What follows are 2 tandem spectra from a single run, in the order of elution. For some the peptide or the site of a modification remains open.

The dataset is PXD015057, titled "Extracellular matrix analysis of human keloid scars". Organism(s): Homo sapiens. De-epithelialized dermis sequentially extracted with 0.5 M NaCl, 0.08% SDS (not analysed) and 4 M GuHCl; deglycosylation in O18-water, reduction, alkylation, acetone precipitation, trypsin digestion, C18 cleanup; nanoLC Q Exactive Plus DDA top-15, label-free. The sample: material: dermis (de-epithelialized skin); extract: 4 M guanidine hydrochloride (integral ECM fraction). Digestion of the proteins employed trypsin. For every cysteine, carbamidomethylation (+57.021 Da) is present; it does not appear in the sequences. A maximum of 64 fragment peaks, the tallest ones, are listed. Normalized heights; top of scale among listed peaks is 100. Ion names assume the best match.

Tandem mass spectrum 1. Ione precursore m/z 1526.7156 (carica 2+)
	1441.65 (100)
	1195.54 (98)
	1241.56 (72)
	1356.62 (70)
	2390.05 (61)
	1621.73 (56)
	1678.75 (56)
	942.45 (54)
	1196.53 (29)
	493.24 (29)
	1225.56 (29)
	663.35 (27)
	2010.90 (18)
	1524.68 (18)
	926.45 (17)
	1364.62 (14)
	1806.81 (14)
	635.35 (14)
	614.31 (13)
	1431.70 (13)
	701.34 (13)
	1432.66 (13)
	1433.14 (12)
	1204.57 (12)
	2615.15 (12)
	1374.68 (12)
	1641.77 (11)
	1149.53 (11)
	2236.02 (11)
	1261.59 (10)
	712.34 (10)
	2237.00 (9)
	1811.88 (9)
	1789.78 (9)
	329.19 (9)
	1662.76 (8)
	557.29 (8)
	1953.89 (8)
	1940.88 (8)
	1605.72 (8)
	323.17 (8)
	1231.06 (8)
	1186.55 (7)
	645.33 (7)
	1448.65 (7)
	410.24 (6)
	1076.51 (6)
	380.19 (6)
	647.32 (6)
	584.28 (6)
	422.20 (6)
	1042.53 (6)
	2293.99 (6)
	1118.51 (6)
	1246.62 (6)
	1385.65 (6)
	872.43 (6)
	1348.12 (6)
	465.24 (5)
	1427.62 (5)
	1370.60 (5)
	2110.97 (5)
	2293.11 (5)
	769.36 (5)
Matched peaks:
323.17	b4-H2O
329.19	y3
380.19	int PGPQ
493.24	int P(ox)GPPGA
557.29	y5
584.28	int PGPQGF
614.31	y6
635.35	a8
645.33	b8-H2O
663.35	b8
701.34	y7
942.45	y10
1042.53	b12
1118.51	y23²⁺
1186.55	y25-H2O²⁺
1195.54	y25²⁺
1231.06	y26²⁺
1241.56	y13
1246.62	b14
1348.12	y29-NH3²⁺
1356.62	y29²⁺
1370.60	y14
1374.68	b15
1427.62	y15
1431.70	b16
1432.66	y31-H2O²⁺
1433.14	y31-NH3²⁺
1441.65	y31²⁺
1524.68	y16
1621.73	y17
1678.75	y18
1789.78	y19-NH3
1806.81	y19
1811.88	b20
1953.89	y20
2010.90	y21
2110.97	b23
2236.02	y23
2390.05	y25
Plausible peptides: {"GLP(ox)GPPGAPGPQGFQGPPGEP(ox)GEP(ox)GASGPMGPR": 0.65, "GLPGPP(ox)GAPGPQGFQGPPGEP(ox)GEP(ox)GASGPMGPR": 0.10}
The peaks do not settle the modification site.

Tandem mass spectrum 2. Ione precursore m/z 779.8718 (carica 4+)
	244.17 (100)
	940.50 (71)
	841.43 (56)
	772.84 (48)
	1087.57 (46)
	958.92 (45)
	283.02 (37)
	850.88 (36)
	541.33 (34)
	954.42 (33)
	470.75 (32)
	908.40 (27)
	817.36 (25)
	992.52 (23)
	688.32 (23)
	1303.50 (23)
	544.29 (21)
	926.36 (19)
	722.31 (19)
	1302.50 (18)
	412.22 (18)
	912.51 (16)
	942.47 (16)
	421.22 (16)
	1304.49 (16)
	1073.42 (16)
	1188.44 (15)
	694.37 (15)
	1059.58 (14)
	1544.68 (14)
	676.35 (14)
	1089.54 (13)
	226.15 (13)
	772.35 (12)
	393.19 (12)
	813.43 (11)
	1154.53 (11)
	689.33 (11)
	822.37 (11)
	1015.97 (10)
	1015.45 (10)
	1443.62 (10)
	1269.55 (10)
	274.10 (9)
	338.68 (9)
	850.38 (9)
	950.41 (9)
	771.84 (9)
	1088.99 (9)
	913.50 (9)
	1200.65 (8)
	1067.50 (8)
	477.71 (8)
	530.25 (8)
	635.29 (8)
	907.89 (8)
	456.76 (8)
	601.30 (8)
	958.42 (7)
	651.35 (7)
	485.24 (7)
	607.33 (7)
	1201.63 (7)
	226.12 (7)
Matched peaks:
274.10	int TDG
338.68	b6-H2O²⁺
393.19	y3
412.22	b7-H2O²⁺
421.22	b7²⁺
470.75	b8²⁺
477.71	y8²⁺
530.25	y4
544.29	b9²⁺
601.30	y5
607.33	b5
635.29	y11²⁺
651.35	b11²⁺
676.35	b6-H2O
688.32	y6
694.37	b6
771.84	y14²⁺
813.43	a7
817.36	y7
841.43	b7
912.51	a8
940.50	b8
954.42	y8
1015.97	b19-NH3²⁺
1059.58	a9
1067.50	y9
1087.57	b9
1154.53	y10
1200.65	b10
1269.55	y11
Plausible peptides: {"RHAELSFVFLTDGVTGN(deam)DSLHESAHSMR picked at isotope +2": 0.90}
Elemental formula: C133H204N40O45S
Calculated monoisotopic mass: 3113.4625 Da
Protein: Collagen alpha-2(VI) chain (COL6A2, P12110)
Residues the ladder does not order: R1-L5, D12-V14, T15-N17, S26-R28